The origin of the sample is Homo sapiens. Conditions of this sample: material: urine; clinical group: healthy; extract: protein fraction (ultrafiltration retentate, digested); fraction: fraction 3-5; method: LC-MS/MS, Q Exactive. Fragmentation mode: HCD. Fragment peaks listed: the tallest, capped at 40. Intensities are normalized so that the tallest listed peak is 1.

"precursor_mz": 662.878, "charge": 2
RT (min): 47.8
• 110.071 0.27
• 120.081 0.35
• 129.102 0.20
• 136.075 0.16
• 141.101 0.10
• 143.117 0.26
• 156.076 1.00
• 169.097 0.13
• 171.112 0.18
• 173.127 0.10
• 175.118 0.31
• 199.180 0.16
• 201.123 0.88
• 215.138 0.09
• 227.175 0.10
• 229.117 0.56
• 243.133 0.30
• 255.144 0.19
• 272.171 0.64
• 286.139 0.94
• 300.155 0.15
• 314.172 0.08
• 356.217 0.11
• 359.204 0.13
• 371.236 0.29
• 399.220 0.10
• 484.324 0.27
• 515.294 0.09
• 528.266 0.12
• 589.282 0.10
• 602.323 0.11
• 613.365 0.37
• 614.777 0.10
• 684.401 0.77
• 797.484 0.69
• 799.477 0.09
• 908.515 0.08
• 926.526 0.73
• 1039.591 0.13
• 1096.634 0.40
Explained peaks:
m/z 175.118: y1+ +R
m/z 272.171: y2+ +P
m/z 371.236: y3+ +V
m/z 484.324: y4+ +L
m/z 613.365: y5+ +E
m/z 684.401: y6+ +A
m/z 797.484: y7+ +L
m/z 926.526: y8+ +E
m/z 1096.634: y10+ +GL
m/z 229.117: b2+ +DL
m/z 286.139: b3+ +G
m/z 399.220: b4+ +L
m/z 528.266: b5+ +E
m/z 255.144: y2-NH3+
m/z 908.515: y8-H2O+
m/z 201.123: a2+
m/z 143.117: internal LG-CO
m/z 171.112: internal LG
m/z 215.138: internal LE-CO
m/z 243.133: internal LE
m/z 300.155: internal GLE
m/z 314.172: internal ELA
m/z 356.217: internal LEL
Call: DLGLELAELVPR
Confidence in the match: 0.99
Also possible: none
Matched intensity: 72%; Bonds covered: 10 of 11; Neutral mass: 1323.741 Da